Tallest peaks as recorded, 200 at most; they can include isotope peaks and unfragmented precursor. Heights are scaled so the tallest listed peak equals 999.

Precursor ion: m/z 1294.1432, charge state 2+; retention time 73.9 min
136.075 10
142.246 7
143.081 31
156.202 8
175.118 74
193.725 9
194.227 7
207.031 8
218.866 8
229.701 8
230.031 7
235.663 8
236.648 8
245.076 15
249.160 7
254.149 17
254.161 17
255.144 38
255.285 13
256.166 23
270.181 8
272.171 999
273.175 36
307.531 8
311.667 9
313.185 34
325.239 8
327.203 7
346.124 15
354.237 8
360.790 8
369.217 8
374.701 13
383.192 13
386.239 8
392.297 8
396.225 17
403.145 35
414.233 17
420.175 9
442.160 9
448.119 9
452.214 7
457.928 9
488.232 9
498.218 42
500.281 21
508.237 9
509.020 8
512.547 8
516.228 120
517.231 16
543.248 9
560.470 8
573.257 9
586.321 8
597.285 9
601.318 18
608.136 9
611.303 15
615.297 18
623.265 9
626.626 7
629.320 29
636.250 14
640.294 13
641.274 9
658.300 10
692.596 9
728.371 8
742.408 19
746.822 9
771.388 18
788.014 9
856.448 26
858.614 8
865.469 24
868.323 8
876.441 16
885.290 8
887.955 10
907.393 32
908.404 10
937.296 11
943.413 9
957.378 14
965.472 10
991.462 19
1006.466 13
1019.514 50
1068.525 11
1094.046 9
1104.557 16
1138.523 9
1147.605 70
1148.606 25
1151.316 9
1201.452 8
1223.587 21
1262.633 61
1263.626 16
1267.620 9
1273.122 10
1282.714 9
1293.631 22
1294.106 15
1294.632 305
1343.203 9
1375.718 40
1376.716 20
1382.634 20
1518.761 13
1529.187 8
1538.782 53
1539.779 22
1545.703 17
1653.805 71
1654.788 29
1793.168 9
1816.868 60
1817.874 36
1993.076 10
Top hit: (+43.01)-VLGTEDLYDYIDKYNIELDPR, 90%
Mods: carbamylation on the N-terminus
Error: +8.8 ppm
Explained intensity: 60%
Protein match: Casein kinase II subunit alpha (CSNK2A1, P68400)
Location: 248-268
Neutral mass: 2586.272 Da
Order taken from the database: E5-D6, L18-D19
Fragment annotation: 136.075 is imm. Y; 143.081 is b1; 175.118 is y1; 245.076 is int ED; 254.161 is y2-18; 255.144 is y2-17; 256.166 is b2; 272.171 is y2; 273.175 is y2 M+1; 313.185 is b3; 346.124 is int TED; 386.239 is a4; 396.225 is b4-18; 403.145 is int GTED; 414.233 is b4; 442.160 is int YDY; 500.281 is y4; 629.320 is y5; 640.294 is b6-18; 658.300 is b6; 742.408 is y6; 771.388 is b7; 856.448 is y7; 965.472 is y15^2; 1019.514 is y8; 1147.605 is y9; 1148.606 is y9 M+1; 1262.633 is y10; 1263.626 is y10 M+1; 1375.718 is y11; 1376.716 is y11 M+1; 1538.782 is y12; 1539.779 is y12 M+1; 1653.805 is y13; 1816.868 is y14; 1817.874 is y14 M+1

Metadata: Sample from Homo sapiens. The sample: clinical group: histologically normal; time: fetal; material: testis; extract: basic reversed-phase peptide fractionation; method: basic reversed-phase fractionation, LTQ Orbitrap Elite; fraction: 10. The enzyme used for digestion was trypsin. Fragmentation: HCD.